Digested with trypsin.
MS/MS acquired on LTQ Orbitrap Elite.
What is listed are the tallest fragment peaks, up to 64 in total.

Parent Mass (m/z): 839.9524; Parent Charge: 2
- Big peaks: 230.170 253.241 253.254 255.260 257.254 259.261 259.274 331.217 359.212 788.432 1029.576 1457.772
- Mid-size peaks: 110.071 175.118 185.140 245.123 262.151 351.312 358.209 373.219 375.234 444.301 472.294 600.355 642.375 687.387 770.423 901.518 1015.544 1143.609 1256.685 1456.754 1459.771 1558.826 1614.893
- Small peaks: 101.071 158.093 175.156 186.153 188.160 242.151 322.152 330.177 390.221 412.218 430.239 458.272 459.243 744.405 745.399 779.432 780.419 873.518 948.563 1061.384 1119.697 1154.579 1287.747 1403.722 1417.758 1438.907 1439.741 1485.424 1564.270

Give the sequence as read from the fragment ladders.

The uncharged mass of the precursor at m/z 839.9524 (2+) is 1677.890 Da.

y series | from C-terminus | start H2O + H+ (19.018):
y1 175.118: +156.100 = R
y2 262.151: +87.033 = S
y3 375.234: +113.083 = L/I
Subtracting the last y ion from MH+: 1303.66 = an open gap

b-ion series, N-terminus onward, starting at 1.007 (a proton):
b1 359.212: +358.205 = E with the terminal +229.16
b2 472.294: +113.082 = L/I
b3 600.355: +128.061 = Q
b4 687.387: +87.032 = S
b5 788.432: +101.045 = T
b6 901.518: +113.086 = L/I
b7 1029.576: +128.058 = Q
b(n) 1417.758: +388.182 = an open gap
The last b ion falls 243.13 short of MH+ minus water, which corresponds to a gap, perhaps R + S

Between the cleavages of b 1029.576 and y 375.234, by the precursor mass: 275.09 = a gap, perhaps M(+15.99) + Q

Together the steps give [TMT6plex]-ELQSTLQ[275.09]LSR, with each open stretch written as its mass. L stands for leucine or isoleucine, which have the same mass.

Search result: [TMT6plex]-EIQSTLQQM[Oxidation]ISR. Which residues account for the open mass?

The gap of 275.09 is QM[Oxidation], calculated 275.094.
The whole peptide comes to 1677.892 Da, against 1677.890 measured.

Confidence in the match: 99%
Peak assignments: immonium Q (101.071), y1-NH3 (158.093), y1 (175.118), intact tag (230.170), y2-NH3 (245.123), y2 (262.151), a1 (331.217), y3-NH3 (358.209), b1 (359.212), y3 (375.234), a2 (444.301), y4-CH4SO (458.272), b2 (472.294), b3 (600.355), b4 (687.387), b5-H2O (770.423), b5 (788.432), a6 (873.518), b6 (901.518), b7 (1029.576), y10-CH4SO (1143.609), b10 (1417.758)